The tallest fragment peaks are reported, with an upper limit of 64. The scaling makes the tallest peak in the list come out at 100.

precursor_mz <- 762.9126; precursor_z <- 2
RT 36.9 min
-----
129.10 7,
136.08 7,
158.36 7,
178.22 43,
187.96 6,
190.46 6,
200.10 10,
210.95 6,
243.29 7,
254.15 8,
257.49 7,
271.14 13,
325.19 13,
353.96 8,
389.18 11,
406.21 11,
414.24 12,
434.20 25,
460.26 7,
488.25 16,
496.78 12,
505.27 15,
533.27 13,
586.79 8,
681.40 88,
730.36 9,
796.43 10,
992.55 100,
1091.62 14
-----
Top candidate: AGAAYVPVDPAVPAAR
Certainty: fairly high
Runners-up: none close
Modified residues: none
Precursor mass error: +0.7 ppm
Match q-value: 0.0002
Observed mass: 1523.811 Da
Residues whose order the peaks leave open: A1-A3, P7-V8, P10-V12, P13-R16
Assigned peaks: 136.08 = imm Y | 200.10 = b3+ | 271.14 = b4+ | 406.21 = a5+ | 414.24 = y4+ | 434.20 = b5+ | 496.78 = y10++ | 505.27 = a6+ | 533.27 = b6+ | 681.40 = y7+ | 796.43 = y8+ | 992.55 = y10+ | 1091.62 = y11+

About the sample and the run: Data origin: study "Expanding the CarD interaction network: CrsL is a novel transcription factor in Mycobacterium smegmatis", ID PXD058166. Origin (species): Mycolicibacterium smegmatis. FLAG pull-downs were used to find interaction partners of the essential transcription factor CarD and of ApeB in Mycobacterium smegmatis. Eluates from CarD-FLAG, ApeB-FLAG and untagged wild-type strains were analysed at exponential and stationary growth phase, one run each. Conditions of this sample: material: cells; genotype: CarD-FLAG; treatment: anhydrotetracycline induction; dose: 1 ng/mL anhydrotetracycline; time: stationary phase (24 h); medium: Middlebrook 7H9 with 0.2% glycerol and 0.05% Tween 80; extract: anti-FLAG immunoprecipitation eluate. Cleavage enzyme: trypsin. Run on Orbitrap Fusion Lumos, fragmented with HCD.